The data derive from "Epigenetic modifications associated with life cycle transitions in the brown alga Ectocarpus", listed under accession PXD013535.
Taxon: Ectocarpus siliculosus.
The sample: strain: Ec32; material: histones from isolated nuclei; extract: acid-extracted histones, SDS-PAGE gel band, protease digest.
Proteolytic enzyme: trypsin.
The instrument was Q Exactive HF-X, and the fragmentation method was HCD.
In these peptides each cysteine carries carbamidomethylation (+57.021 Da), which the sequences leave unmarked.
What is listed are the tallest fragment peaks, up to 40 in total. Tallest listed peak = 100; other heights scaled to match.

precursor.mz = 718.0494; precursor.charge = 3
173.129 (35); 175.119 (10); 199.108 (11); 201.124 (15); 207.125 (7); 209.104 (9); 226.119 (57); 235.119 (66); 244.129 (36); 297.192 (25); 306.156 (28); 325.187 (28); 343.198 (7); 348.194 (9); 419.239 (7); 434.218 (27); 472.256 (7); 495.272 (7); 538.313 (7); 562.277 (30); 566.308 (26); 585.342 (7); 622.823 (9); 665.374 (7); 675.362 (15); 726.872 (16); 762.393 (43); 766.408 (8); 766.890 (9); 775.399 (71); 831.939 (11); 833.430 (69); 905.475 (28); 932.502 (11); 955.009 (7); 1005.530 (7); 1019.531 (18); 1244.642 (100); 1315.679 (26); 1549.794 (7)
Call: AATVFLPHAPQSVASLQGAMR
Match probability: 99%
Mods: none
Theoretical neutral mass: 2151.1259 Da
Precursor error: +0.2 ppm
Explained intensity: 91%
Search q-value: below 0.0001
Protein match: Flagellar associated protein (Esi_0126_0019, D8LDT0)
Location: 323-343
Order not fixed by the main ion series: P10-Q11, G18-A19
Annotated peaks:
173.129 (35) TV-CO internal; 175.119 (10) y1; 199.108 (11) unknown; 201.124 (15) TV internal; 207.125 (7) PH-CO internal; 209.104 (9) HA internal; 226.119 (57) b3-H2O; 235.119 (66) PH internal; 244.129 (36) b3; 297.192 (25) unknown; 306.156 (28) y2; 325.187 (28) b4-H2O; 343.198 (7) b4; 348.194 (9) TVF internal; 419.239 (7) b8(2+); 434.218 (27) y4; 472.256 (7) b5-H2O; 495.272 (7) FLPH internal; 538.313 (7) unknown; 562.277 (30) y5; 566.308 (26) unknown; 585.342 (7) b6-H2O; 622.823 (9) y12(2+); 665.374 (7) unknown; 675.362 (15) y6; 726.872 (16) y14(2+); 762.393 (43) y7; 766.408 (8) unknown; 766.890 (9) y15-NH3(2+); 775.399 (71) y15(2+); 831.939 (11) y16(2+); 833.430 (69) y8; 905.475 (28) y17(2+); 932.502 (11) y9; 955.009 (7) y18(2+); 1005.530 (7) y19(2+); 1019.531 (18) y10; 1244.642 (100) y12; 1315.679 (26) y13; 1549.794 (7) y15